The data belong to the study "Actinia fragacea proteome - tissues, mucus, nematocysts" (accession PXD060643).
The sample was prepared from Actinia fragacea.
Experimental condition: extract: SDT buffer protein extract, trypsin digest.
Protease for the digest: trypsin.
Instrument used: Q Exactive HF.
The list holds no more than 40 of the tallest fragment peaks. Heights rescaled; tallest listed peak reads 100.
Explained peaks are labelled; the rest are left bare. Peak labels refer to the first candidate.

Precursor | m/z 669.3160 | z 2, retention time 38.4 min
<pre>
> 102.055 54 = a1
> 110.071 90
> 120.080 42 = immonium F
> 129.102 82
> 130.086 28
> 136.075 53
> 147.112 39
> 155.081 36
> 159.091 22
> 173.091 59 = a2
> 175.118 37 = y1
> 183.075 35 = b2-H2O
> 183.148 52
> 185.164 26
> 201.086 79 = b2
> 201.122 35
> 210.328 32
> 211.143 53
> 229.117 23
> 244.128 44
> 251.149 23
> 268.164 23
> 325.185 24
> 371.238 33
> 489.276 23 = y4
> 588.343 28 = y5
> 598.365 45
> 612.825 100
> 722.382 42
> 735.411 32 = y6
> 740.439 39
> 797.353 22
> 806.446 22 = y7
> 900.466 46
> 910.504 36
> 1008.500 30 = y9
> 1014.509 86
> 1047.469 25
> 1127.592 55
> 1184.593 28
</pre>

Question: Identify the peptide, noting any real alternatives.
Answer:
1. EAESDAFVNISR (fairly confident)

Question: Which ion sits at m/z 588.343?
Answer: Ion: y5. m/z: 588.343. Corresponds to the last 5 residues (VNISR), charge 1+.

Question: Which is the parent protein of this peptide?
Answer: acylaminoacyl-peptidase (LOC116301430, A0A6P8IIH6, Actinia tenebrosa), residues 701 to 712.